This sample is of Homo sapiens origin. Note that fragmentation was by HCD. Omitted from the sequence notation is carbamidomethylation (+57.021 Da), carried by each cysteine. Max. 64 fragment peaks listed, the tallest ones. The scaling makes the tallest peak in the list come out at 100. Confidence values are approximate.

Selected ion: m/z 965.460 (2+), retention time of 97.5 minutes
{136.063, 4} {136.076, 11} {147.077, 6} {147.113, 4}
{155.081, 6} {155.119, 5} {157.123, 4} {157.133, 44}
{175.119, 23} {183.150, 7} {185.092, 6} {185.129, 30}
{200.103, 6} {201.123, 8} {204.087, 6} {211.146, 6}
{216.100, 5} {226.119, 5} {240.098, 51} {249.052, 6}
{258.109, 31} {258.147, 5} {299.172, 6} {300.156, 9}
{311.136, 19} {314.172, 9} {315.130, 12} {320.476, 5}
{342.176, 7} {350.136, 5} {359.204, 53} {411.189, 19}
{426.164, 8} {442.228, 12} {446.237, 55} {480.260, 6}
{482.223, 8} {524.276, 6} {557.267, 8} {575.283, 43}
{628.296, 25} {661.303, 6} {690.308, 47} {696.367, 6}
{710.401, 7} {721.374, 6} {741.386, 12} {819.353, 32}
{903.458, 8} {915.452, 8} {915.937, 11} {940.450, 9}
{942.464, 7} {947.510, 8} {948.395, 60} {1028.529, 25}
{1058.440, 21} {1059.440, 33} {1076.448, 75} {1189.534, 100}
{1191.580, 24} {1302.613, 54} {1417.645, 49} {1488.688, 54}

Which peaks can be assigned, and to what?
y10 1189.53
y9 1076.45
y8 948.40
y4 446.24
y11 1302.61
y13 1488.69
y3 359.20
internal-EQ-H2O 240.10
y12 1417.65
y6 690.31
a2 157.13
y5 575.28
y9-NH3 1059.44
y7 819.35
internal-EQ 258.11
b2 185.13
b6 628.30
y9-H2O 1058.44
b4 442.23
b7 741.39
internal-QAD 315.13
internal-ADL 300.16
b3 314.17
y5-H2O 557.27
y3-NH3 342.18
internal-SP 185.09
internal-QA 200.10

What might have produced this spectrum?
AIEQADLLQEEDESPRS (confident)

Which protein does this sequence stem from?
AP-1 complex subunit sigma-1A (AP1S1, P61966), residues 134 to 150.

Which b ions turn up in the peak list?
b2, b3, b4, b6 and b7.